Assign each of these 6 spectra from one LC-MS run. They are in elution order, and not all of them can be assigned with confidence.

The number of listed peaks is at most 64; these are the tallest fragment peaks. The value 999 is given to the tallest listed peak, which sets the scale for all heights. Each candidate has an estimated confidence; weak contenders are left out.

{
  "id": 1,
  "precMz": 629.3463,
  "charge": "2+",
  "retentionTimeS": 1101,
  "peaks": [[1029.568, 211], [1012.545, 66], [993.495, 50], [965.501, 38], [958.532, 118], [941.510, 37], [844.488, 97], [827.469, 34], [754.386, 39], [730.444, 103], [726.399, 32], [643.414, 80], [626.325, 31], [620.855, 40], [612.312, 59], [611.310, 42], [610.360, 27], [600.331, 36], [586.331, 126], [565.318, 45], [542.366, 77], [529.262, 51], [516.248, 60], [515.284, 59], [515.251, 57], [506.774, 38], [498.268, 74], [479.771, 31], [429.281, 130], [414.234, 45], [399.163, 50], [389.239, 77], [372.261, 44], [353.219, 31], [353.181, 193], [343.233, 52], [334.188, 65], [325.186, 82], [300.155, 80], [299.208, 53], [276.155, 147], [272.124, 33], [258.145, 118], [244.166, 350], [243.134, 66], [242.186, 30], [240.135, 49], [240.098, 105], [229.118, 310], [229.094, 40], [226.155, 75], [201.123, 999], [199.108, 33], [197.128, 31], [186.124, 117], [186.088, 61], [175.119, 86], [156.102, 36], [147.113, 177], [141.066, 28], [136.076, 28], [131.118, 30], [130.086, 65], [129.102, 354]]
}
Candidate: DIANNSTLGKPK
Probability correct: 99%
Other candidates: n/a
Calculated mass: 1256.6725 Da; Intensity explained: 64%; Backbone bonds with an ion: 10 of 11; Precursor neutral mass: 1256.678 Da
Peak identities: 147.11 is y1, 244.17 is y2, 372.26 is y3, 429.28 is y4, 542.37 is y5, 643.41 is y6, 730.44 is y7, 844.49 is y8, 958.53 is y9, 479.77 is y9^2, 1029.57 is y10, 515.28 is y10^2, 229.12 is b2, 300.16 is b3, 129.10 is y1-H2O, 130.09 is y1-NH3, 226.16 is y2-H2O, 827.47 is y8-NH3, 414.23 is y8-NH3^2, 941.51 is y9-NH3, 1012.55 is y10-NH3, 506.77 is y10-NH3^2, 201.12 is a2, 186.09 is int. AN, 186.12 is int. GK, 229.09 is int. NN, 299.21 is int. LGK

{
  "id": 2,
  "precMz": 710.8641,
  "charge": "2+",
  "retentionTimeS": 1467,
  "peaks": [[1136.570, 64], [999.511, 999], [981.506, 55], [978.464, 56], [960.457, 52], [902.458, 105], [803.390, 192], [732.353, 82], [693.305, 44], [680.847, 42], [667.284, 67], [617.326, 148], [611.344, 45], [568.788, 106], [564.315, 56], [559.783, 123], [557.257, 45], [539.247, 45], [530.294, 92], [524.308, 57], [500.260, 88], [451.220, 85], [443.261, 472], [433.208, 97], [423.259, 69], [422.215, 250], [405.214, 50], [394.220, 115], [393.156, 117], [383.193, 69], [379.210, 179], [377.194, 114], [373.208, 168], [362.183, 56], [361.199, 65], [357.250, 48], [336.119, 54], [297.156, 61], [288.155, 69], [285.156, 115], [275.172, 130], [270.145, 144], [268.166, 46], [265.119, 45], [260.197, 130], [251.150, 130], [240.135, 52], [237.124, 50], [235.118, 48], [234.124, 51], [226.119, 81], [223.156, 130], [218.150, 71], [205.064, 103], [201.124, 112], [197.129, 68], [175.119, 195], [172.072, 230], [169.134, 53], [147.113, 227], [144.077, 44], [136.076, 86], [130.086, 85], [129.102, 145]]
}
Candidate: [Carbamyl]-QLHPVADSSPAGAK
Probability correct: 99%
Other candidates: n/a
Calculated mass: 1419.7106 Da; Intensity explained: 67%; Backbone bonds with an ion: 12 of 13; Precursor neutral mass: 1419.714 Da
Peak identities: 147.11 is y1, 218.15 is y2, 275.17 is y3, 443.26 is y5, 530.29 is y6, 617.33 is y7, 732.35 is y8, 803.39 is y9, 902.46 is y10, 999.51 is y11, 500.26 is y11^2, 1136.57 is y12, 568.79 is y12^2, 172.07 is b1, 285.16 is b2, 422.22 is b3, 978.46 is b9, 129.10 is y1-H2O, 130.09 is y1-NH3, 201.12 is y2-NH3, 981.51 is y11-H2O, 559.78 is y12-H2O^2, 960.46 is b9-H2O, 144.08 is a1, 394.22 is a3, 169.13 is int. PV-CO, 197.13 is int. PV, 223.16 is int. LH-CO, 226.12 is int. PAG, 235.12 is int. HP, 251.15 is int. LH, 268.17 is int. PVA, 297.16 is int. PAGA, 383.19 is int. PVAD, 557.26 is int. PVADSS

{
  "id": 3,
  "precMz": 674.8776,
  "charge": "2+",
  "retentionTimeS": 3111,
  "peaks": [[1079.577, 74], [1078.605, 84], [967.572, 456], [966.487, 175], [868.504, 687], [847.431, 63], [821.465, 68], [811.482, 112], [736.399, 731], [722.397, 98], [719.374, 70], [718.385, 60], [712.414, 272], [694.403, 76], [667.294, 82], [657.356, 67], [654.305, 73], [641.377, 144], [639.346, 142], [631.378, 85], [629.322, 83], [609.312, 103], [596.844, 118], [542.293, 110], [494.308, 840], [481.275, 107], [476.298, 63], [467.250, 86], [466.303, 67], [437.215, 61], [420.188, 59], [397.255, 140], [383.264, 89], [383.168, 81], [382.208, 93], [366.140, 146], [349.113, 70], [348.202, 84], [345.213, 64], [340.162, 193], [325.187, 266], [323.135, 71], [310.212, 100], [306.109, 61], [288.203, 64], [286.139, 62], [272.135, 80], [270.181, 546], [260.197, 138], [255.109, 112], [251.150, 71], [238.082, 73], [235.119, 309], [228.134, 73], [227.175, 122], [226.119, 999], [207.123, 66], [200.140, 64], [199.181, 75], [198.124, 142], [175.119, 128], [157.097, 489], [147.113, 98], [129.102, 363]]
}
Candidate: [Acetyl]-NPQVGVAFPHIK
Probability correct: 90%
Other candidates: n/a
Calculated mass: 1347.7299 Da; Intensity explained: 47%; Backbone bonds with an ion: 10 of 11; Precursor neutral mass: 1347.741 Da
Peak identities: 147.11 is y1, 260.20 is y2, 397.26 is y3, 494.31 is y4, 641.38 is y5, 712.41 is y6, 811.48 is y7, 868.50 is y8, 967.57 is y9, 596.84 is y11^2, 129.10 is y1-H2O, 476.30 is y4-H2O, 1078.61 is y10-NH3, 226.12 is a2, 228.13 is int. GVA, 325.19 is int. PQV, 348.20 is int. PHI, 382.21 is int. PQVG, 481.28 is int. PQVGV

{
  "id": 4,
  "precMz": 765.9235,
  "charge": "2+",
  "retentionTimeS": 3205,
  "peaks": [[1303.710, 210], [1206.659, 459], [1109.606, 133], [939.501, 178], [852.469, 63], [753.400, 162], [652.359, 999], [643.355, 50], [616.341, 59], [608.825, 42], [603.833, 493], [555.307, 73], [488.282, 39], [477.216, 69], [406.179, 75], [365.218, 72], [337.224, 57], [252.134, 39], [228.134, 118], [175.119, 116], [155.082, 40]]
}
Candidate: [Carbamyl]-ALPPGLSVHQALER
Probability correct: 99%
Other candidates: n/a
Calculated mass: 1529.8314 Da; Intensity explained: 93%; Backbone bonds with an ion: 9 of 13; Precursor neutral mass: 1529.832 Da
Peak identities: 175.12 is y1, 488.28 is y4, 616.34 is y5, 753.40 is y6, 852.47 is y7, 939.50 is y8, 1109.61 is y10, 555.31 is y10^2, 1206.66 is y11, 603.83 is y11^2, 1303.71 is y12, 652.36 is y12^2, 228.13 is b2, 643.36 is y12-H2O^2, 155.08 is int. PG, 252.13 is int. PPG, 365.22 is int. LPPG

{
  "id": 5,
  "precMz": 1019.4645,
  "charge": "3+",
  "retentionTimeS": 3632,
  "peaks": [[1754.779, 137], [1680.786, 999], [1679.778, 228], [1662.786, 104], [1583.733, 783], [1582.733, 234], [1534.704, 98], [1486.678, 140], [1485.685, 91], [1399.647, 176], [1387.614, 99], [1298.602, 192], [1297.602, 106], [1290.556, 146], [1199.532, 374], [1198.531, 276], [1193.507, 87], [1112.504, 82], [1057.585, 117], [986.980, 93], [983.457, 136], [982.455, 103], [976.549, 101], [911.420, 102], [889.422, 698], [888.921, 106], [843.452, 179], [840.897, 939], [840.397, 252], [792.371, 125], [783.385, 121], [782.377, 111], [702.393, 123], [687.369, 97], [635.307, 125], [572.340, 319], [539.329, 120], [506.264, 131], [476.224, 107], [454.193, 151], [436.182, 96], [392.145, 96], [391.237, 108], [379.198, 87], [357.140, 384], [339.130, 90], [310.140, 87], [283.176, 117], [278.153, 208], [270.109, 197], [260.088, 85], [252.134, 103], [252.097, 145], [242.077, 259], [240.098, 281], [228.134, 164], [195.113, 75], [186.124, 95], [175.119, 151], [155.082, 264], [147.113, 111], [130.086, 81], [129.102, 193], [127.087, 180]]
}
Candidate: APYN[Deamidated]HHGSRDSGPPPSTVSEAEFEDIMK
Probability correct: 60%
Other candidates: APYNHHGSRDSGPPPSTVSEAEFEDIMK as its M+1 isotope, probability 35%
The 1 Da shift has two readings: isotope or deamidation.
Precursor neutral mass: 3055.372 Da
Peak identities for the first candidate: 147.11 is y1, 278.15 is y2, 391.24 is y3, 506.26 is y4, 635.31 is y5, 782.38 is y6, 911.42 is y7, 982.46 is y8, 1198.53 is y10, 1297.60 is y11, 1485.69 is y13, 1582.73 is y14, 1679.78 is y15, 840.40 is y15^2, 888.92 is y16^2, 129.10 is y1-H2O, 130.09 is y1-NH3, 242.08 is int. DSG-H2O, 252.13 is int. GPP, 260.09 is int. DSG, 357.14 is int. DSGP, 379.20 is int. PPPS, 392.15 is int. FED, 1199.53 is y10 iso1, 1486.68 is y13 iso1

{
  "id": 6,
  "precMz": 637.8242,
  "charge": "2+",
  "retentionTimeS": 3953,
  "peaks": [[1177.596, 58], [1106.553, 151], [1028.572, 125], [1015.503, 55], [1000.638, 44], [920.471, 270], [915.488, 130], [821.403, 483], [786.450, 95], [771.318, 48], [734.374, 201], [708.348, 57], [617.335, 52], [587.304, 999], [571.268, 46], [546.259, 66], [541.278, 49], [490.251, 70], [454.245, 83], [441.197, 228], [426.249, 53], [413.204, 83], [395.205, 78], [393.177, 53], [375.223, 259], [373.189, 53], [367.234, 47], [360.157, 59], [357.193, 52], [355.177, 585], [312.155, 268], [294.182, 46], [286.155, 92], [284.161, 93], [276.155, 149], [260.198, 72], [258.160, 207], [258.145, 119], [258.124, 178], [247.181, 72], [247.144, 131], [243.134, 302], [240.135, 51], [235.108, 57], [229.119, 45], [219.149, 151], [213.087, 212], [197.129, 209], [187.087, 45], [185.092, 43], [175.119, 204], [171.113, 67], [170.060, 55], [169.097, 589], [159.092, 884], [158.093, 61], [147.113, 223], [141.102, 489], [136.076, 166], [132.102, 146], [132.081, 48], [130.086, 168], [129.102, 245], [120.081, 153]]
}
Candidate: PAWVSFPDVEK
Probability correct: 99%
Other candidates: n/a
Calculated mass: 1273.6343 Da; Intensity explained: 73%; Backbone bonds with an ion: 10 of 10; Precursor neutral mass: 1273.634 Da
Peak identities: 147.11 is y1, 276.16 is y2, 375.22 is y3, 490.25 is y4, 587.30 is y5, 734.37 is y6, 821.40 is y7, 920.47 is y8, 1106.55 is y9, 1177.60 is y10, 169.10 is b2, 355.18 is b3, 454.25 is b4, 541.28 is b5, 129.10 is y1-H2O, 130.09 is y1-NH3, 258.15 is y2-H2O, 141.10 is a2, 426.25 is a4, 185.09 is int. PD-CO, 213.09 is int. PD, 229.12 is int. VE, 235.11 is int. SF, 258.12 is int. AW, 258.16 is int. WV-CO, 286.16 is int. WV, 312.16 is int. PDV, 357.19 is int. AWV, 360.16 is int. FPD, 373.19 is int. WVS, 441.20 is int. PDVE, 120.08 is Imm-F, 159.09 is Imm-W

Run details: Species sampled: Homo sapiens. The sample: clinical group: histologically normal; time: adult; material: CD4+ T cells; extract: basic reversed-phase peptide fractionation; method: basic reversed-phase fractionation, LTQ Orbitrap Elite; fraction: 21. Fragmentation = HCD.